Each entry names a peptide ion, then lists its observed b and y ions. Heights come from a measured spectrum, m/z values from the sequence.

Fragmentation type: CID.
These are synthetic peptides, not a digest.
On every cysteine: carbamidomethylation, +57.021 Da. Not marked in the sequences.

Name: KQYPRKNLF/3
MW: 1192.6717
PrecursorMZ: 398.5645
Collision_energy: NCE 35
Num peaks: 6
166.086 8 y1
387.735 23 y6^2
393.213 100 y3
469.266 10 y7^2
514.804 15 b8^2
533.296 12 y8^2

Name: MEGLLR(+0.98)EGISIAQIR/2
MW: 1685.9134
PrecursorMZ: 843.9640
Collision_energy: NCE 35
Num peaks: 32
261.090 2 b2
288.203 7 y2
318.112 5 b3
416.262 24 y3
429.264 1 y8^2
431.196 8 b4
487.299 57 y4
544.280 16 b5
572.328 1 y10^2
600.383 31 y5
628.870 3 y11^2
685.412 4 y12^2
687.415 100 y6
700.366 2 b13^2
701.365 11 b6
713.922 12 y13^2
756.908 1 b14^2
778.444 5 y14^2
800.499 21 y7
830.408 10 b7
857.520 61 y8
887.429 4 b8
986.563 73 y9
1000.513 33 b9
1087.545 6 b10
1143.648 42 y10
1200.629 12 b11
1256.732 17 y11
1271.666 11 b12
1399.725 8 b13
1426.838 2 y13
1512.809 11 b14

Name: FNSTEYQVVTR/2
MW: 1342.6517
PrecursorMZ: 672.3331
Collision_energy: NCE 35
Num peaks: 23
262.119 34 b2
276.167 30 y2
349.151 11 b3
375.235 42 y3
383.216 1 y6^2
447.738 2 y7^2
450.198 4 b4
474.303 39 y4
498.261 5 y8^2
541.777 6 y9^2
579.241 21 b5
598.799 7 y10^2
602.362 43 y5
742.304 7 b6
765.425 100 y6
870.363 9 b7
894.468 47 y7
969.431 14 b8
995.516 42 y8
1068.500 18 b9
1082.548 82 y9
1169.547 4 b10
1196.591 4 y10